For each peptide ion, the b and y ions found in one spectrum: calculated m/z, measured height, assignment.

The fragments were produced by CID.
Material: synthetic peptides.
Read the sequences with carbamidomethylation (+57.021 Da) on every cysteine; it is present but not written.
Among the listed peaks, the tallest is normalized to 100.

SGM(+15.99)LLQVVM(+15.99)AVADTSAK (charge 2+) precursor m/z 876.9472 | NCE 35
292.096 [5%] b3
305.182 [8%] y3
405.180 [12%] b4
406.230 [17%] y4
455.221 [2%] y9^2
518.264 [33%] b5
521.257 [29%] y5
554.289 [2%] y11^2
592.294 [77%] y6
618.319 [2%] y12^2
646.323 [20%] b6
674.861 [3%] y13^2
691.362 [24%] y7
731.403 [4%] y14^2
745.391 [46%] b7
762.399 [36%] y8
804.920 [5%] y15^2
833.431 [5%] y16^2
844.460 [53%] b8
909.435 [49%] y9
991.495 [18%] b9
1008.503 [100%] y10
1062.532 [21%] b10
1107.571 [60%] y11
1161.601 [68%] b11
1232.638 [24%] b12
1235.630 [98%] y12
1347.665 [11%] b13
1348.714 [28%] y13
1448.712 [13%] b14
1461.798 [6%] y14
1535.744 [3%] b15
1606.781 [3%] b16

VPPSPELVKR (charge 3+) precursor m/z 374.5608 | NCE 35
152.111 [1%] y2^2
175.119 [1%] y1
197.128 [10%] b2
258.187 [1%] y4^2
294.181 [1%] b3
303.214 [1%] y2
322.708 [1%] y5^2
381.213 [1%] b4
402.282 [1%] y3
414.751 [1%] y7^2
463.277 [100%] y8^2
474.282 [1%] b9^2
478.266 [1%] b5
511.803 [10%] y9^2
515.366 [1%] y4
607.309 [1%] b6
644.409 [1%] y5
720.393 [1%] b7
741.462 [1%] y6
819.461 [1%] b8
828.494 [1%] y7

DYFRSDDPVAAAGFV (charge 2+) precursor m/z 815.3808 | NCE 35
265.155 [3%] y2
279.098 [1%] b2
322.176 [3%] y3
393.213 [6%] y4
426.166 [1%] b3
450.180 [1%] b7^2
464.250 [5%] y5
535.287 [6%] y6
548.241 [1%] b9^2
582.267 [3%] b4
583.759 [3%] b10^2
602.801 [1%] y12^2
619.278 [8%] b11^2
654.796 [11%] b12^2
669.299 [3%] b5
676.336 [1%] y13^2
683.307 [43%] b13^2
731.409 [8%] y8
756.841 [100%] b14^2
784.326 [4%] b6
846.436 [1%] y9
899.353 [12%] b7
961.463 [1%] y10
996.406 [1%] b8
1048.495 [2%] y11
1095.474 [16%] b9
1166.511 [16%] b10
1204.596 [1%] y12
1237.548 [23%] b11
1308.585 [15%] b12
1351.664 [1%] y13
1365.607 [10%] b13
1512.675 [1%] b14

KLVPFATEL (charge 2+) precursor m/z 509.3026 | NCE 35
242.186 [2%] b2
261.145 [3%] y2
293.192 [1%] b5^2
328.710 [1%] b6^2
341.255 [80%] b3
362.192 [9%] y3
379.234 [1%] b7^2
433.229 [3%] y4
438.307 [1%] b4
443.755 [11%] b8^2
580.298 [1%] y5
585.376 [4%] b5
656.413 [12%] b6
677.350 [100%] y6
757.461 [10%] b7
776.419 [4%] y7
886.503 [19%] b8

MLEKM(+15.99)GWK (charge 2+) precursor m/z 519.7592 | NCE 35
147.113 [1%] y1
245.132 [29%] b2
325.156 [1%] b5^2
333.176 [9%] y5^2
333.192 [9%] y2
374.174 [20%] b3
390.214 [13%] y3
397.697 [12%] y6^2
446.706 [9%] b7^2
454.239 [41%] y7^2
502.269 [58%] b4
537.249 [19%] y4
649.305 [11%] b5
665.344 [39%] y5
706.326 [14%] b6
794.387 [100%] y6
892.406 [21%] b7
907.471 [20%] y7

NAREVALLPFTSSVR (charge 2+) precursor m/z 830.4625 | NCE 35
274.187 [2%] y2
342.188 [11%] b3
361.219 [4%] y3
397.214 [4%] y7^2
434.256 [1%] b8^2
448.251 [5%] y4
471.231 [9%] b4
482.782 [3%] b9^2
510.298 [3%] y9^2
549.299 [6%] y5
556.317 [2%] b10^2
570.299 [7%] b5
595.351 [1%] y11^2
641.337 [13%] b6
650.356 [2%] b12^2
693.872 [2%] b13^2
696.367 [8%] y6
737.922 [23%] y13^2
754.421 [35%] b7
773.441 [15%] y14^2
793.420 [100%] y7
867.505 [99%] b8
906.504 [49%] y8
964.557 [3%] b9
1019.588 [43%] y9
1090.625 [60%] y10
1111.626 [12%] b10
1189.694 [43%] y11
1212.674 [6%] b11
1299.706 [5%] b12
1318.737 [45%] y12
1386.738 [6%] b13
1474.838 [1%] y13
1485.806 [16%] b14
1545.875 [1%] y14

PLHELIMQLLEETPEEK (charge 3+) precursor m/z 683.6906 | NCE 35
211.144 [1%] b2
239.126 [1%] b4^2
251.629 [1%] y4^2
276.155 [6%] y2
302.153 [1%] y5^2
348.203 [2%] b3
352.211 [1%] b6^2
405.198 [2%] y3
417.731 [2%] b7^2
431.195 [2%] y7^2
477.246 [2%] b4
481.760 [37%] b8^2
487.737 [13%] y8^2
502.251 [73%] y4
538.302 [100%] b9^2
544.280 [4%] y9^2
590.330 [7%] b5
594.844 [75%] b10^2
603.298 [57%] y5
608.309 [5%] y10^2
659.365 [40%] b11^2
673.829 [12%] y11^2
703.414 [20%] b6
723.887 [53%] b12^2
730.371 [4%] y12^2
732.341 [48%] y6
774.411 [92%] b13^2
786.913 [1%] y13^2
822.937 [1%] b14^2
834.454 [9%] b7
851.434 [1%] y14^2
861.384 [93%] y7
887.458 [9%] b15^2
919.964 [4%] y15^2
951.979 [19%] b16^2
962.513 [17%] b8
974.468 [36%] y8
976.506 [6%] y16^2
1075.597 [20%] b9
1087.552 [8%] y9
1188.681 [6%] b10
1215.610 [1%] y10
1317.724 [1%] b11
1346.651 [1%] y11
1446.766 [1%] b12
1459.735 [1%] y12
1547.814 [1%] b13
1773.909 [1%] b15

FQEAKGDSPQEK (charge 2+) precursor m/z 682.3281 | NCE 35
276.134 [32%] b2
276.155 [32%] y2
331.169 [1%] b6^2
404.214 [2%] y3
405.177 [20%] b3
432.198 [1%] b8^2
444.725 [1%] y8^2
476.214 [20%] b4
480.243 [4%] y9^2
480.725 [4%] b9^2
501.267 [21%] y4
544.754 [17%] b10^2
544.765 [17%] y10^2
588.299 [100%] y5
604.309 [10%] b5
608.794 [10%] y11^2
609.275 [10%] b11^2
661.330 [5%] b6
703.326 [7%] y6
760.347 [87%] y7
776.357 [89%] b7
863.389 [15%] b8
888.442 [32%] y8
959.479 [44%] y9
960.442 [16%] b9
1088.501 [57%] b10
1088.522 [57%] y10
1216.580 [1%] y11
1217.543 [17%] b11

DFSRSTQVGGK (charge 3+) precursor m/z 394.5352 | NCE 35
131.081 [1%] y3^2
147.113 [1%] y1
180.616 [1%] y4^2
204.134 [1%] y2
244.645 [2%] y5^2
253.622 [1%] b4^2
261.156 [9%] y3
263.103 [17%] b2
295.169 [1%] y6^2
297.138 [1%] b5^2
338.685 [6%] y7^2
347.661 [3%] b6^2
350.135 [2%] b3
360.224 [11%] y4
411.691 [5%] b7^2
416.735 [1%] y8^2
460.251 [100%] y9^2
461.225 [18%] b8^2
488.283 [6%] y5
489.736 [2%] b9^2
506.236 [1%] b4
518.246 [1%] b10^2
533.786 [2%] y10^2
589.330 [1%] y6
593.268 [1%] b5
676.362 [1%] y7
694.315 [1%] b6
822.374 [1%] b7
832.464 [1%] y8

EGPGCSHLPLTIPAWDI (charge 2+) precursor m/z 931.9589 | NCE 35
284.124 [1%] b3
341.146 [1%] b4
433.208 [5%] y3
468.206 [1%] b9^2
501.176 [1%] b5
504.245 [1%] y4
588.208 [1%] b6
601.298 [99%] y5
631.814 [1%] b12^2
680.340 [1%] b13^2
714.382 [6%] y6
715.858 [4%] b14^2
725.267 [1%] b7
808.898 [13%] b15^2
815.430 [3%] y7
838.351 [7%] b8
866.412 [12%] b16^2
867.438 [2%] y16^2
935.404 [1%] b9
1025.567 [5%] y9
1048.488 [5%] b10
1138.651 [1%] y10
1149.536 [5%] b11
1262.620 [100%] b12
1275.710 [1%] y11
1359.673 [1%] b13
1362.742 [1%] y12
1430.710 [4%] b14
1522.772 [1%] y13
1579.794 [1%] y14
1616.789 [1%] b15
1733.868 [1%] y16

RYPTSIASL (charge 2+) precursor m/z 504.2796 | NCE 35
219.134 [26%] y2
290.171 [10%] y3
303.156 [1%] b5^2
320.172 [3%] b2
359.698 [2%] b6^2
395.216 [19%] b7^2
403.255 [2%] y4
417.224 [1%] b3
438.732 [100%] b8^2
490.287 [2%] y5
518.272 [2%] b4
591.335 [1%] y6
605.304 [3%] b5
688.388 [4%] y7
718.388 [22%] b6
789.425 [46%] b7
876.457 [15%] b8